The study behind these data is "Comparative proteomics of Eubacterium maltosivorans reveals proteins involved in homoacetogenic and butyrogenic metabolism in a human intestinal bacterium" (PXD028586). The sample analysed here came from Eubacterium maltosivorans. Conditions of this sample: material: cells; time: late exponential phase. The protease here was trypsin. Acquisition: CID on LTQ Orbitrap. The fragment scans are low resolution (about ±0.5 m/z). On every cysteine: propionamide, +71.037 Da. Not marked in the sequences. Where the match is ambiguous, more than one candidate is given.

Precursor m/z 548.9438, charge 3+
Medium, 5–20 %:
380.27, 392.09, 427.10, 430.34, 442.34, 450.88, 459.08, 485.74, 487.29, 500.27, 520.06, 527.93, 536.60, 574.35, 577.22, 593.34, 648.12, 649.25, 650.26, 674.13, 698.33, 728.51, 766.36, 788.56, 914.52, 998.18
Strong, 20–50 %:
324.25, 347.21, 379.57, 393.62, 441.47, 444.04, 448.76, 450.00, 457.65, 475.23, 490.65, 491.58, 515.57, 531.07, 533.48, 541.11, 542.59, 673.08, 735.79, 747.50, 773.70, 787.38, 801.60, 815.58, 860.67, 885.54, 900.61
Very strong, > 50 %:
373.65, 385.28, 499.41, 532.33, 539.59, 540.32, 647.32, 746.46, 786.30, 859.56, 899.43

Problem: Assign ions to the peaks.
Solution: {"347.21": "y3", "373.65": "y7²⁺", "430.34": "y8²⁺ or a4", "475.23": "y4", "532.33": "y5", "647.32": "y6", "746.46": "y7", "747.50": "y7 13C", "773.70": "y14²⁺", "786.30": "b7", "787.38": "b7 13C", "859.56": "y8", "860.67": "y8 13C", "899.43": "b8", "900.61": "b8 13C"}

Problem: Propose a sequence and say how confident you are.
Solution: VDKDNTIIVDGQGDR
Certainty: very strong